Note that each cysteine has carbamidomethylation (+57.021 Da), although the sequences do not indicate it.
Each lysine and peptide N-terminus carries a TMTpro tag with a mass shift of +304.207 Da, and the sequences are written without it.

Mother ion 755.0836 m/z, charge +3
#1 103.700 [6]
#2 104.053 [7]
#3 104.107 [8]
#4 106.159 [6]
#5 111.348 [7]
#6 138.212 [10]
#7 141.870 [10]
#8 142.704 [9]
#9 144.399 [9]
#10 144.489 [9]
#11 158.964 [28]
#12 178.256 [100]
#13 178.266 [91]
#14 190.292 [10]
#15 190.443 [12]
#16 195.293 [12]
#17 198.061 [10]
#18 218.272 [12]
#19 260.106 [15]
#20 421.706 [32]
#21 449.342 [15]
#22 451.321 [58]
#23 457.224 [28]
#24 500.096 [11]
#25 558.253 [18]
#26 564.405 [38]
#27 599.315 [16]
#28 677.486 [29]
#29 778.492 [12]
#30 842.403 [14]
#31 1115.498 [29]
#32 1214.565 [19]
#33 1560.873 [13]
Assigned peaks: 104.053 [M immonium] | 451.321 [y1] | 564.405 [y2] | 599.315 [b2] | 677.486 [y3] | 842.403 [b4] | 1115.498 [b7] | 1214.565 [b8]
Call: FM[Oxidation]QDASDVMQLLLK - very strong
PTMs: oxidation on M2; Error: +1.8 ppm; Intensity explained: 30%; Cleavages seen: 7 of 13; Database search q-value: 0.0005; From protein: Importin-5 (Ipo5, Q8BKC5)

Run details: The sample was obtained from Mus musculus. The sample: material: heart. Digestion: trypsin. Instrument and fragmentation method: Orbitrap Fusion Lumos, HCD.